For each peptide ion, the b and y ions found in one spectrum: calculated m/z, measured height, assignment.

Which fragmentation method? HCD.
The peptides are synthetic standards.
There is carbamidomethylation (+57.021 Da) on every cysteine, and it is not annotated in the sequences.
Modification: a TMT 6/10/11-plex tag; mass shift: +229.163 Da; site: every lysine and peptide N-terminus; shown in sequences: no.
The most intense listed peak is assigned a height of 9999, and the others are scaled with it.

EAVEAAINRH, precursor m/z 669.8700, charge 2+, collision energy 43
156.077 <8100> <y1>
312.178 <500> <y2>
359.213 <5297> <b1>
426.221 <200> <y3>
430.250 <5497> <b2>
529.318 <3999> <b3>
539.305 <300> <y4>
592.335 <700> <b9²⁺>
610.342 <400> <y5>
658.361 <9799> <b4>
681.379 <1600> <y6>
729.398 <9999> <b5>
800.435 <8798> <b6>
810.422 <800> <y7>
909.490 <500> <y8>
913.519 <1700> <b7>
980.527 <1400> <y9>
1027.562 <1899> <b8>

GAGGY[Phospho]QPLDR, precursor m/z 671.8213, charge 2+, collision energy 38
175.119 <9999> <y1>
287.192 <1600> <b1>
290.146 <2500> <y2>
358.229 <1700> <b2>
403.230 <200> <y3>
415.250 <800> <b3>
472.272 <1800> <b4>
500.283 <1999> <y4>
628.341 <300> <y5>
715.301 <2300> <b5>
843.360 <4599> <b6>
928.392 <200> <y7>
940.413 <200> <b7>
985.414 <1000> <y8>
1053.497 <800> <b8>
1056.451 <600> <y9>
1168.524 <2300> <b9>

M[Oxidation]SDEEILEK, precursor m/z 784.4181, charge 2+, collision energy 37
376.276 <9999> <y1>
377.206 <1400> <b1>
505.318 <5800> <y2>
579.265 <1300> <b3>
618.402 <5698> <y3>
731.486 <3300> <y4>
837.350 <1500> <b5>
860.529 <2400> <y5>
950.434 <700> <b6>
989.572 <5000> <y6>
1063.518 <600> <b7>
1104.599 <3501> <y7>
1191.631 <3601> <y8>

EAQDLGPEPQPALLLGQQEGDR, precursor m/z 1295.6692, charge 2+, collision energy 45
175.119 <2900> <y1>
290.146 <100> <y2>
347.167 <1400> <y3>
359.213 <5200> <b1>
430.250 <2600> <b2>
476.210 <400> <y4>
558.308 <2099> <b3>
604.269 <300> <y5>
673.335 <9999> <b4>
732.327 <200> <y6>
786.419 <1300> <b5>
789.349 <900> <y7>
843.441 <1800> <b6>
902.433 <700> <y8>
940.494 <200> <b7>
1015.517 <500> <y9>
1069.536 <900> <b8>
1128.601 <200> <y10>
1199.638 <100> <y11>
1294.648 <200> <b10>
1296.691 <1000> <y12>
1521.802 <800> <y14>
1747.897 <100> <y16>
1918.003 <100> <y18>

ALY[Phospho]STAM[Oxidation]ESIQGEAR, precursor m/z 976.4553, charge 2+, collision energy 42
175.119 <5097> <y1>
246.156 <6098> <y2>
301.207 <9999> <b1>
375.199 <500> <y3>
414.291 <4499> <b2>
432.220 <1600> <y4>
560.279 <1000> <y5>
657.321 <1600> <b3>
673.363 <900> <y6>
744.353 <700> <b4>
760.395 <1600> <y7>
845.401 <1000> <b5>
889.437 <1400> <y8>
916.438 <1100> <b6>

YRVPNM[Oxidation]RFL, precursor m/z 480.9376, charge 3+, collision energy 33
132.102 <2856> <y1>
275.171 <9999> <b2²⁺>
279.170 <2856> <y2>
324.705 <2856> <b3²⁺>
393.234 <2856> <b1>
397.205 <4284> <y6²⁺>
430.253 <5712> <b5²⁺>
435.271 <2856> <y3>
503.771 <1428> <b6²⁺>
582.307 <1428> <y4>
696.350 <1428> <y5>
793.403 <2856> <y6>

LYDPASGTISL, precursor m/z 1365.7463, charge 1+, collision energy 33
343.254 <1400> <b1>
506.318 <1100> <b2>
621.345 <9999> <b3>
718.397 <300> <b4>
745.409 <500> <y8>
789.434 <900> <b5>
876.466 <600> <b6>
933.488 <500> <b7>
1034.536 <1000> <b8>
1147.620 <500> <b9>
1234.652 <300> <b10>

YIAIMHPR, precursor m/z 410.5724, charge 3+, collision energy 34
175.119 <2600> <y1>
205.119 <1100> <y3²⁺>
270.639 <400> <y4²⁺>
272.172 <5898> <y2>
393.234 <4099> <b1>
409.231 <3899> <y3>
506.318 <6401> <b2>
540.271 <5898> <y4>
577.355 <9999> <b3>
653.355 <1200> <y5>
690.439 <2800> <b4>
724.392 <600> <y6>
821.479 <700> <b5>